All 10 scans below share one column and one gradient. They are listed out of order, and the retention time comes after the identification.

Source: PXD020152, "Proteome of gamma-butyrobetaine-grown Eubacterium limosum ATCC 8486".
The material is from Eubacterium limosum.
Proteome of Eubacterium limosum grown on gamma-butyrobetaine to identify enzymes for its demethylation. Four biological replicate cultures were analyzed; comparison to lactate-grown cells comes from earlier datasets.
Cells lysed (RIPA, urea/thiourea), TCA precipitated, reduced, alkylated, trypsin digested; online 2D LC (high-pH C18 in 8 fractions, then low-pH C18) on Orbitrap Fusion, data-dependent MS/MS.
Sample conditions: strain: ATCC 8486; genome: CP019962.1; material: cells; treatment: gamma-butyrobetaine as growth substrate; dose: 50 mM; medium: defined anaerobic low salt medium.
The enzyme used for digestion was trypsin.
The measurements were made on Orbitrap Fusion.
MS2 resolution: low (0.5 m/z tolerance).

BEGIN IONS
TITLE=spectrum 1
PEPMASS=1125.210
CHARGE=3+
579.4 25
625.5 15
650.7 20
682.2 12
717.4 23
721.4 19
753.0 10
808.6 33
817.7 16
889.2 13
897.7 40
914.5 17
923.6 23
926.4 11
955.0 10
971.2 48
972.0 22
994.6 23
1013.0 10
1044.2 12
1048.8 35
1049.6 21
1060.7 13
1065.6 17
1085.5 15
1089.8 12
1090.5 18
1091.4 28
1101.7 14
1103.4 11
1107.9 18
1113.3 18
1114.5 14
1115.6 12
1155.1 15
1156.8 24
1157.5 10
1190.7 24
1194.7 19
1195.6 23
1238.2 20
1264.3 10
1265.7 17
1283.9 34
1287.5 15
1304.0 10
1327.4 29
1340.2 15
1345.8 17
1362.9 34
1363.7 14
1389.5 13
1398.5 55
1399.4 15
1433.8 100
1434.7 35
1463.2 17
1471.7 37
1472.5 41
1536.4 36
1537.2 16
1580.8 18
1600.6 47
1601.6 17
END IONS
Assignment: QARPEDLPSIAALEAAC[+57.0215]FPAAEAADSAAFEQR
Assignment confidence: almost certain
Peak identities:
y4 579.4
b12²⁺ 625.5
b13²⁺ 682.2
y6 721.4
y7 808.6
b16²⁺ 817.7
b17²⁺ 897.7
y8 923.6
b18²⁺ 971.2
y9 or b9 994.6
y10 1065.6
b22²⁺ 1155.1
y23²⁺ or b23²⁺ 1190.7
y11 1194.7
y12 1265.7
b25²⁺ 1283.9
b26²⁺ 1327.4
b27²⁺ or b13 1362.9
b28-H2O²⁺ 1389.5
b28²⁺ 1398.5
y14 1433.8
y14 13C 1434.7
b29²⁺ 1471.7
b30²⁺ 1536.4
y15 1580.8
b31²⁺ 1600.6
Retention time: 36.1 min

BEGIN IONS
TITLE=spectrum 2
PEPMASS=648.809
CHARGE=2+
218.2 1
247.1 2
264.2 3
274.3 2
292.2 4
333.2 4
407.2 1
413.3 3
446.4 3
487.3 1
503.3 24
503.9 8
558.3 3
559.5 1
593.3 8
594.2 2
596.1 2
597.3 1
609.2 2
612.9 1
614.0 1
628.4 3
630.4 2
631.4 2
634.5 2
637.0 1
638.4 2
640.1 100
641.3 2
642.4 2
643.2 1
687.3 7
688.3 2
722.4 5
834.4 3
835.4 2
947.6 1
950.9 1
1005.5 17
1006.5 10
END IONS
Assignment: QYPDAEFIDAK
Assignment confidence: almost certain
Peak identities:
y2 218.2
a2 264.2
b2 292.2
y3 333.2
y4 446.4
y9²⁺ 503.3
b5-NH3 558.3
b5-NH3 13C 559.5
y5 593.3
y5 13C 594.2
precursor-H2O²⁺ 640.1
b6-NH3 687.3
b6-NH3 13C 688.3
y6 722.4
b7-NH3 834.4
b7-NH3 13C 835.4
y9 1005.5
y9 13C 1006.5
Retention time: 27.6 min

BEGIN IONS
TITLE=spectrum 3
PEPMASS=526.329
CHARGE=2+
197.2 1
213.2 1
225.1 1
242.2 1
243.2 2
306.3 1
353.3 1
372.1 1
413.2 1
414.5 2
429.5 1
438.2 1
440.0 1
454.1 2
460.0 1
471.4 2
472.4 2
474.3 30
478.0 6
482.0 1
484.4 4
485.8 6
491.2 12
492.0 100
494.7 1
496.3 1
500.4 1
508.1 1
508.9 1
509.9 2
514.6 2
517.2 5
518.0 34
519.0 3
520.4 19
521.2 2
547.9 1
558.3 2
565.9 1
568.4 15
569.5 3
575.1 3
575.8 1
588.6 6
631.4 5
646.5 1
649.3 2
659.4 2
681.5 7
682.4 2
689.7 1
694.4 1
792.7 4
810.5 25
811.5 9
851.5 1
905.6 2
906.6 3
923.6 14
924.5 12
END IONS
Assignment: KIELPGPGIK
Assignment confidence: almost certain
Peak identities:
b4 484.4
y6 568.4
y6 13C 569.5
y7 681.5
y7 13C 682.4
y8 810.5
y8 13C 811.5
y9-NH3 906.6
y9 923.6
Retention time: 25.6 min

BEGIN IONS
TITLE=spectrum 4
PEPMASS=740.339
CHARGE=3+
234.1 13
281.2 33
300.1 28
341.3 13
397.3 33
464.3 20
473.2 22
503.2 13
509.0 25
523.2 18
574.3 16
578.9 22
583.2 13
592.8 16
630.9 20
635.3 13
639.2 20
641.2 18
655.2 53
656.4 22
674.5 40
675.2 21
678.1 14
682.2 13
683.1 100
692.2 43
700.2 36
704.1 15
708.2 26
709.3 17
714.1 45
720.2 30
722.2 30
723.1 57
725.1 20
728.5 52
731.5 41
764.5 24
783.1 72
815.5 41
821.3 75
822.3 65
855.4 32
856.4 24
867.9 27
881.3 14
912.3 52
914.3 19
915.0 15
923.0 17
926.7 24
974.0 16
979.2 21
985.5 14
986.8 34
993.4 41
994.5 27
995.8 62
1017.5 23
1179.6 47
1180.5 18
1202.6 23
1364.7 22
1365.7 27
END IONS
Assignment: NDYADLEPVFEALSEEYSK
Assignment confidence: almost certain
Peak identities:
y2 234.1
y3 397.3
b4 464.3
b10²⁺ 583.2
y10-H2O²⁺ 592.8
y5 655.2
y5 13C 656.4
b6-NH3 675.2
b12²⁺ 683.1
b6 692.2
y12²⁺ 700.2
y13²⁺ 764.5
b14²⁺ 783.1
b7 or y14²⁺ 821.3
y7 855.4
b16²⁺ 912.3
y16²⁺ 914.3
b17²⁺ 993.4
y17²⁺ 995.8
b9 1017.5
y10 1202.6
b12 1364.7
Retention time: 39.1 min

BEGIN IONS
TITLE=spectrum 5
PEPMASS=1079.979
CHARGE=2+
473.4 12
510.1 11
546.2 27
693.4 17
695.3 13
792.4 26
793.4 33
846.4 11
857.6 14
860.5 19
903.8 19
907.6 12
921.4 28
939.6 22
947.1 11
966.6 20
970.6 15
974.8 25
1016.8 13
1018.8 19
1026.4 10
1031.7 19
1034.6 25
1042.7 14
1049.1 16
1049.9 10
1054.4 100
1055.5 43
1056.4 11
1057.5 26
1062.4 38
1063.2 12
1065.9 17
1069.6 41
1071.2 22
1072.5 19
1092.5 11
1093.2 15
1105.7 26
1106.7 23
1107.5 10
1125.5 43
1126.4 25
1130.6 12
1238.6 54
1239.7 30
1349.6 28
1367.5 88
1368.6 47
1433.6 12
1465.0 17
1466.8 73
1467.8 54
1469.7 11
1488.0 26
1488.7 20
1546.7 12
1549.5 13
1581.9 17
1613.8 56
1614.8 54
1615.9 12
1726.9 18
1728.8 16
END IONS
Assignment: M[+15.9949]GDILFVELADEDDEFER
Assignment confidence: almost certain
Peak identities:
b5 546.2
b6 693.4
y5 695.3
b7 792.4
b8 921.4
y7 939.6
b9 1034.6
y8 1054.4
y8 13C 1055.5
precursor-H2O²⁺ 1071.2
b10 1105.7
b10 13C 1106.7
y9 1125.5
y9 13C 1126.4
y10 1238.6
y10 13C 1239.7
b12 1349.6
y11 1367.5
y11 13C 1368.6
y12 1466.8
y12 13C 1467.8
y13 1613.8
y13 13C 1614.8
y14 1726.9
Retention time: 36.8 min

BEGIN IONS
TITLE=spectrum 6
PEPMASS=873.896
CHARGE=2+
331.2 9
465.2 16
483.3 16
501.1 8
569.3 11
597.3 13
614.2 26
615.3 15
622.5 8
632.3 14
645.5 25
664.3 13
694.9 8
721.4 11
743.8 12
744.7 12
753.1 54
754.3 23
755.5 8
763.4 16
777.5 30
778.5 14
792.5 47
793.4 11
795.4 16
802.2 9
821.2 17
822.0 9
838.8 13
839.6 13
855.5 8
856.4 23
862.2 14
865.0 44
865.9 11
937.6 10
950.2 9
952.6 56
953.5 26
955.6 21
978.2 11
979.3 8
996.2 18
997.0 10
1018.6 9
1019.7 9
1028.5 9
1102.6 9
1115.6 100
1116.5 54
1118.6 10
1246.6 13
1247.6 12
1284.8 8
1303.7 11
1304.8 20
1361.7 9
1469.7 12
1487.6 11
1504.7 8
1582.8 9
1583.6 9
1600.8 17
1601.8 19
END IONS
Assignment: EINSGMYC[+57.0215]FDAQALK
Assignment confidence: almost certain
Peak identities:
y3 331.2
b5-H2O 483.3
b6 632.3
y6 645.5
y13²⁺ 753.1
b7-H2O 777.5
b7-H2O 13C 778.5
y7 792.5
y7 13C 793.4
b7 795.4
precursor-H2O²⁺ 865.0
y8 952.6
y8 13C 953.5
b9 1102.6
y9 1115.6
y9 13C 1116.5
y10 1246.6
y10 13C 1247.6
y11 1303.7
b13-H2O 1469.7
b13 1487.6
y13 1504.7
b14-H2O 1582.8
b14 1600.8
b14 13C 1601.8
Retention time: 30.6 min

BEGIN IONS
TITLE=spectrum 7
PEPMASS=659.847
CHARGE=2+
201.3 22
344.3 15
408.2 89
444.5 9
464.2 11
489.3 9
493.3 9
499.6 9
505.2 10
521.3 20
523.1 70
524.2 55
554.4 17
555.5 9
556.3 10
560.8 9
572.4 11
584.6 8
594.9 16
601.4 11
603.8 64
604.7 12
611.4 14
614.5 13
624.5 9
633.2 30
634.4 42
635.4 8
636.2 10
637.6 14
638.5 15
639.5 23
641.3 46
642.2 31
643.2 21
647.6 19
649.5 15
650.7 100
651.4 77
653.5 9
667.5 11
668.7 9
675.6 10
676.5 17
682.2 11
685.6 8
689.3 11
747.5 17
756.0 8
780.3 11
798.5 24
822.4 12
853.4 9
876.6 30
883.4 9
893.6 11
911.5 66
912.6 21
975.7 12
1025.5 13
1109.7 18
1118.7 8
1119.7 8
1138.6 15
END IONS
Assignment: EDVVEILLNM[+15.9949]K
Assignment confidence: almost certain
Peak identities:
b3 344.3
y3 408.2
y4 521.3
b5 572.4
y5 634.4
y5 13C 635.4
precursor-H2O²⁺ 650.7
y6 747.5
b7 798.5
y7 876.6
b8 911.5
b8 13C 912.6
y8 975.7
b9 1025.5
Retention time: 35.5 min

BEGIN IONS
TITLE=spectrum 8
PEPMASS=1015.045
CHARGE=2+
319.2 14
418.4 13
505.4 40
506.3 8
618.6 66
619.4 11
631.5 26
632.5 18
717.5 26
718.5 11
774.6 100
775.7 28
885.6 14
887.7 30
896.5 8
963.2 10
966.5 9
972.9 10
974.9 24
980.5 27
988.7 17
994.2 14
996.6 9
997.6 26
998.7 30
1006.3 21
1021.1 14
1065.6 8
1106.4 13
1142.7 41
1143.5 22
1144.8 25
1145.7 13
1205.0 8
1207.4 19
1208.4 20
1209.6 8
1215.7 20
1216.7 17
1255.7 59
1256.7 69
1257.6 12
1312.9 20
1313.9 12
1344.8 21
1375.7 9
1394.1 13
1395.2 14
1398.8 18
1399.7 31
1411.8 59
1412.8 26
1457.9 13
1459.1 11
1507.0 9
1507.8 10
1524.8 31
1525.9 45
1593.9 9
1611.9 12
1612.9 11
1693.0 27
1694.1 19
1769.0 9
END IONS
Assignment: LTEEVLEAEQLGVLSVGSR
Assignment confidence: almost certain
Peak identities:
y3 319.2
y4 418.4
y5 505.4
y5 13C 506.3
y6 618.6
y6 13C 619.4
y7 717.5
y7 13C 718.5
y8 774.6
y8 13C 775.7
b8 885.6
y9 887.7
b9-H2O 996.6
y10-NH3 998.7
precursor-H2O²⁺ 1006.3
b10 1142.7
b10 13C 1143.5
y11 1144.8
y11 13C 1145.7
y12 1215.7
y12 13C 1216.7
b11 1255.7
b12 1312.9
b12 13C 1313.9
y13 1344.8
b13 1411.8
b13 13C 1412.8
y14 1457.9
b14-H2O 1507.0
b14-NH3 1507.8
b14 1524.8
b15-H2O 1593.9
b15 1611.9
b15 13C 1612.9
b16-H2O 1693.0
b16-H2O 13C 1694.1
Retention time: 34.3 min

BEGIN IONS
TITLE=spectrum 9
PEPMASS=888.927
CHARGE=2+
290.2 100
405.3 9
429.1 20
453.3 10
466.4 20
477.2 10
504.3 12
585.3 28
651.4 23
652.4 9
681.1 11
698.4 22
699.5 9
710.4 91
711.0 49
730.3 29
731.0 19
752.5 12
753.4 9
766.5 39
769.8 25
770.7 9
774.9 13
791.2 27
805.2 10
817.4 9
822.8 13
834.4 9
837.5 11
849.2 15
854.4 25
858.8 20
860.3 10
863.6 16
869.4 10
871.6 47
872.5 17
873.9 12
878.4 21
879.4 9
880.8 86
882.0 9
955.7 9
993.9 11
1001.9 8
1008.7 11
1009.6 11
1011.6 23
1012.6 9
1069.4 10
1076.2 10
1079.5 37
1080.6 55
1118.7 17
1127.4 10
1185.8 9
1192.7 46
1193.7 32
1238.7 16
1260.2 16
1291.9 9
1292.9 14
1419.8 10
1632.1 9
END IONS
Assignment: DNQQVIAEIDGQSMTK
Assignment confidence: almost certain
Peak identities:
y4 466.4
b5 585.3
y6 651.4
y6 13C 652.4
b6 698.4
b6 13C 699.5
y13²⁺ 710.4
b7-NH3 752.5
y7 766.5
y9 1008.7
b9 1011.6
b9 13C 1012.6
y10 1079.5
y11 1192.7
y11 13C 1193.7
y12 1291.9
y13 1419.8
Retention time: 28.8 min

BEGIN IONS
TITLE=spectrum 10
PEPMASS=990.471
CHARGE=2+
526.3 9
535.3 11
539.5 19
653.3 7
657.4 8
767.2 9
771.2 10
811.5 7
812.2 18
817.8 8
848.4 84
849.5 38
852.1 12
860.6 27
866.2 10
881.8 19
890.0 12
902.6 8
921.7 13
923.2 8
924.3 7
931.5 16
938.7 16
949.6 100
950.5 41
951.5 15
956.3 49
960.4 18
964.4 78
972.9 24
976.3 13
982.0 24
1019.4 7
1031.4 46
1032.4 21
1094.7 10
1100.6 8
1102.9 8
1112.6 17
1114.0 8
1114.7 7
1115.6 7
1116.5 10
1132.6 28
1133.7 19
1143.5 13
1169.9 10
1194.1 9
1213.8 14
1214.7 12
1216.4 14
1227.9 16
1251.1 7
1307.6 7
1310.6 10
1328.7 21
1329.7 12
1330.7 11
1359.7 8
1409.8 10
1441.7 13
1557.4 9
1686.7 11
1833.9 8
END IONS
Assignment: FLYDIDTYTPTDQLM[+15.9949]K
Assignment confidence: almost certain
Peak identities:
y4 535.3
b4 539.5
y7 848.4
y7 13C 849.5
y14²⁺ 860.6
y8 949.6
y8 13C 950.5
b8 1031.4
b8 13C 1032.4
y9 1112.6
b9-NH3 1115.6
b9 1132.6
b9 13C 1133.7
y10 1213.8
y10 13C 1214.7
y11 1328.7
y11 13C 1329.7
b11 1330.7
y12 1441.7
b15 1833.9
Retention time: 32.5 min